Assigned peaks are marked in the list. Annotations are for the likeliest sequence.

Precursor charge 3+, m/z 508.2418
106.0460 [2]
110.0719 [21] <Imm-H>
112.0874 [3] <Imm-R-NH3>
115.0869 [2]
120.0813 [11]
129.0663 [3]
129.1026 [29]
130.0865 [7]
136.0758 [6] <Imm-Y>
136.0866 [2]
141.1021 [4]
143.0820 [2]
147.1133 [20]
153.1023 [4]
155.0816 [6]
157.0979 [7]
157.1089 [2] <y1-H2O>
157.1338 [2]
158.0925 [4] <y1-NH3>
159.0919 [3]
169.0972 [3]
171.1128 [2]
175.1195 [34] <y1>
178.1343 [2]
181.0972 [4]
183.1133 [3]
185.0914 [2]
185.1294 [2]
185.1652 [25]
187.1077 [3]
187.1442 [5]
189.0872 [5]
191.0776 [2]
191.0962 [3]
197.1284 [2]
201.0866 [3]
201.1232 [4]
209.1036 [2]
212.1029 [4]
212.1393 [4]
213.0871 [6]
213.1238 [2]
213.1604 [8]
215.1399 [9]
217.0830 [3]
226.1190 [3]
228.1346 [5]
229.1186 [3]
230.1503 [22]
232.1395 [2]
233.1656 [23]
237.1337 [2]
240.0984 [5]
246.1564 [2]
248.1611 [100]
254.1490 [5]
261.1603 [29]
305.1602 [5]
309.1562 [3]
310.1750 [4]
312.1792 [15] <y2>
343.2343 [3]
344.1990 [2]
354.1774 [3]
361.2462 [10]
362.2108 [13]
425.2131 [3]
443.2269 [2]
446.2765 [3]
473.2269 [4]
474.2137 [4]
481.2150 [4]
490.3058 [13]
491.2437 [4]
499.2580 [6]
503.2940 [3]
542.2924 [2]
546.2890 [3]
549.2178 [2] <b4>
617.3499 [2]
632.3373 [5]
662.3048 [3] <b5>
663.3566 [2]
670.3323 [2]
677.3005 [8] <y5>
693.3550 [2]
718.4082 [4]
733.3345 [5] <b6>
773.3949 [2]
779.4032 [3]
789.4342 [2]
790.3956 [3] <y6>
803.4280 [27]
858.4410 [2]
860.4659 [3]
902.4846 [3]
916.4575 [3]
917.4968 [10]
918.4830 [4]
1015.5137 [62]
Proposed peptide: HM(+15.99)TYLALSYDHR (prob. 90%)
PTMs: oxidation on M2; Theoretical neutral mass: 1521.7034 Da; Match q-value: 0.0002; Organism: Streptomyces rimosus; Measured neutral mass: 1521.704 Da; Residues the ladder does not order: H1-Y4, S8-D10

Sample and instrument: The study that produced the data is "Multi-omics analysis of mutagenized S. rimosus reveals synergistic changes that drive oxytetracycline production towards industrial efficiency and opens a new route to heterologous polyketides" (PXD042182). The sample was obtained from Streptomyces rimosus subsp. rimosus. The sample: material: cells. Peptides were generated by digestion with trypsin. These spectra were measured on Q Exactive HF. Where isotope peaks gave a fragment's charge, it was converted to its singly charged m/z.